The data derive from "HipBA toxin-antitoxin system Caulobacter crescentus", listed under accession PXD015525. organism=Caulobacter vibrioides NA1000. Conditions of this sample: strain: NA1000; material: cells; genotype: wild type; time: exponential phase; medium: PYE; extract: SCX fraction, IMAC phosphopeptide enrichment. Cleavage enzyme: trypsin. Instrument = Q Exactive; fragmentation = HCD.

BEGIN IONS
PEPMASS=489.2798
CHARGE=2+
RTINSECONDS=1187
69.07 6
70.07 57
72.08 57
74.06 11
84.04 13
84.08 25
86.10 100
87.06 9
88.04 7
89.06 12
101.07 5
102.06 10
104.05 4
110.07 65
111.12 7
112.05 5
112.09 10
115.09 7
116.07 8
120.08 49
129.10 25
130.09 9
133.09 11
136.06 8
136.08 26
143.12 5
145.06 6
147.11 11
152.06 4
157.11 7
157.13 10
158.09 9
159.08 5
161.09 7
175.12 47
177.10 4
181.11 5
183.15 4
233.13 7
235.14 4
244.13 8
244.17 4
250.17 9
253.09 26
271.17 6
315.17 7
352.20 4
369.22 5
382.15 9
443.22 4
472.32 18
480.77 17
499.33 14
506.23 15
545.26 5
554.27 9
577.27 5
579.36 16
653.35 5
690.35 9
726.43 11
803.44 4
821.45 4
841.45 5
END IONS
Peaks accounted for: y1 (175.12), y4 (472.32), y7 (821.45), b4 (506.23), b5 (577.27), b6 (690.35), b7 (803.44), y1-H2O (157.11), y1-NH3 (158.09), y2-NH3 (271.17), prec-NH3^2 (480.77), L/I immonium (86.10), D immonium (88.04), R-NH3 immonium (112.09), F immonium (120.08)
Best match: RFSDALLR [98%]
Theoretical neutral mass: 976.5454 Da
Intensity explained: 34%
From protein: TetR-family transcriptional regulator (CCNA_02161, A0A0H3C9Q1)
Protein positions: 153-160
Precursor neutral mass: 976.545 Da
Order not fixed by the main ion series: F2-D4
Apparently also in the isolation window: HDFPLPPR, charge 2, m/z 489.76; its peaks: b2 (253.09), y3 (369.22), y5 (579.36), y6 (726.43), y7 (841.45)